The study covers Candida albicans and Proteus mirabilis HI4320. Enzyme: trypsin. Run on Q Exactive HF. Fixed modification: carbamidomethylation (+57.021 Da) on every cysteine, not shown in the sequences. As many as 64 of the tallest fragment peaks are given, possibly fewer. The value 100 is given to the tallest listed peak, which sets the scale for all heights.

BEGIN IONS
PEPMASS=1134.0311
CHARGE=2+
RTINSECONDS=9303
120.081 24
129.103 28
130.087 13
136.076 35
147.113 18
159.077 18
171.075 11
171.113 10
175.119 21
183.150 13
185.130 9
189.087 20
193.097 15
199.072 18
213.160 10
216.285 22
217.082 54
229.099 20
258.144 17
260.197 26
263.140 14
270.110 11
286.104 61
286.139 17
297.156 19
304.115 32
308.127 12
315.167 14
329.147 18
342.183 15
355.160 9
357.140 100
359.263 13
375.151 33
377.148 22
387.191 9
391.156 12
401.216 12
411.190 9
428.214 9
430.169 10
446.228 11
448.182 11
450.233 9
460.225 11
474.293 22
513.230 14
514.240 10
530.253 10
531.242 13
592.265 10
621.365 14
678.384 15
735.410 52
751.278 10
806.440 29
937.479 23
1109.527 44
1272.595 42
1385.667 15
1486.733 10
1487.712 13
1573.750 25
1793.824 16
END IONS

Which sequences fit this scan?
1. SESAVGYSTLYGDMAGGFDVLK - 99%

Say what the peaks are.
120.081: immonium F
129.103: y1-H2O
130.087: y1-NH3
136.076: immonium Y
147.113: y1
159.077: int SA
171.113: int AV
189.087: a2
199.072: b2-H2O
213.160: int VL
217.082: b2
258.144: int SAV
260.197: y2
286.104: b3-H2O
304.115: b3
315.167: int SAVG
357.140: b4-H2O
359.263: y3
375.151: b4
377.148: int GGFD
474.293: y4
513.230: b6-H2O
531.242: b6
621.365: y5
678.384: y6
735.410: y7
806.440: y8
937.479: y9
1109.527: y11
1272.595: y12
1385.667: y13
1486.733: y14
1573.750: y15
1793.824: y17